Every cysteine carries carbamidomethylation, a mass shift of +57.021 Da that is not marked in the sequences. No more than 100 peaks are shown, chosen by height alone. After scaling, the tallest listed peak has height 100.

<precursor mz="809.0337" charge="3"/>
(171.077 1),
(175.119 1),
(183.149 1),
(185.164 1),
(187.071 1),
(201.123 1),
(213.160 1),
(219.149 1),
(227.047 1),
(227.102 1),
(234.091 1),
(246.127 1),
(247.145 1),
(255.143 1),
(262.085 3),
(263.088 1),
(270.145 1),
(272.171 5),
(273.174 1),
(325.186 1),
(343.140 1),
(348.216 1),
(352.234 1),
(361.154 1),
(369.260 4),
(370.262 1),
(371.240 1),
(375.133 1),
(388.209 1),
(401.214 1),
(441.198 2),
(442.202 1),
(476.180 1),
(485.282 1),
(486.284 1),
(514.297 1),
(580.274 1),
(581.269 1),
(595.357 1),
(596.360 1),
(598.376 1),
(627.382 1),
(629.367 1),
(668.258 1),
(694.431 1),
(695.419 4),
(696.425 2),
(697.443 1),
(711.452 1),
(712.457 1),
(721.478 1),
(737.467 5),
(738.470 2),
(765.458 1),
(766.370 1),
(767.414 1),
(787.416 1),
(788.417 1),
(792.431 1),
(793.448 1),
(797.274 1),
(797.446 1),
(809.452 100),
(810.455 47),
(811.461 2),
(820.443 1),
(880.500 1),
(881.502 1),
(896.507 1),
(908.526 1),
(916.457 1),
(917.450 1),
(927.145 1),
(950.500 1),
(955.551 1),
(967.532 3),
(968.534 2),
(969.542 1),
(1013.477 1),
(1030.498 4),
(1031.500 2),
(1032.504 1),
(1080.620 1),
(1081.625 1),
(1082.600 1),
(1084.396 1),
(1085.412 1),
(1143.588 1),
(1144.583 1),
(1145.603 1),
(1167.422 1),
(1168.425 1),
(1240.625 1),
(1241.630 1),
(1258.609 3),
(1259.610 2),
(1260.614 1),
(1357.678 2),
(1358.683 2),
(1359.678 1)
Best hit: VFCNM(ox)ETGETCISANPLNVPR
ID confidence: 99%
Next best: none in contention
Mods: oxidation on M5 | Monoisotopic mass: 2424.0872 Da | Cleavages seen: 12 of 20 | Taxon: Homo sapiens | Observed mass: 2424.079 Da | Stretches of unproven order: V1-F2, C3-M5, E6-E9, T10-C11, A14-N15
Peak labels: y1 at 175.119; a2 at 219.149; b2 at 247.145; y2-NH3 at 255.143; y2 at 272.171; y2 13C at 273.174; int(NPL) at 325.186; y6++ at 348.216; y3 at 371.240; y4 at 485.282; y4 13C at 486.284; y5 at 598.376; b5 at 668.258; y6 at 695.419; y6 13C at 696.425; y7-NH3 at 792.431; y8 at 880.500; y8 13C at 881.502; y9-NH3 at 950.500; y9 at 967.532; y9 13C at 968.534; y9 13C2 at 969.542; y10 at 1080.620; y10 13C at 1081.625; b9 at 1084.396
Probably mixed in: TCVDINECLLEPR (2+, m/z 809.88): b2 at 262.085; b3 at 361.154; y3 at 401.214; b4 at 476.180; y4 at 514.297; y5 at 627.382; y6 at 787.416; y7 at 916.457; y8 at 1030.498; y9 at 1143.588; y10 at 1258.609; y11 at 1357.678

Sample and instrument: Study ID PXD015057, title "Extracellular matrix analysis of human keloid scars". Sampled organism(s): Homo sapiens. Experimental condition: material: dermis (de-epithelialized skin); extract: 0.5 M sodium chloride (loosely bound ECM fraction). The peptides result from digestion with trypsin. Which instrument? Q Exactive.